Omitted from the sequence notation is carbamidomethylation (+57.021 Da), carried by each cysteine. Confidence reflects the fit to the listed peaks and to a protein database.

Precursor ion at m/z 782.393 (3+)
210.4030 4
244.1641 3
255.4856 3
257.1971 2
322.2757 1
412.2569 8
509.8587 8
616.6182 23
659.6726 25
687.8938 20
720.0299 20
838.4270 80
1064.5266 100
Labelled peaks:
244.1641: y2
412.2569: y4
838.4270: y8
1064.5266: y10
Possible peptides:
- AKQAAEPKEEAQPEPEEAPAPK 0.60
Observed mass: 2344.157 Da

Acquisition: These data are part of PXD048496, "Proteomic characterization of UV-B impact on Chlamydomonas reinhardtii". The origin of the sample is Chlamydomonas reinhardtii. The sample: material: cells, membrane-enriched pellet; treatment: control (UV-B blocked); time: 16 h; medium: High Salt Medium. The protein sample was treated with trypsin for digestion. Spectrometer: Q Exactive HF.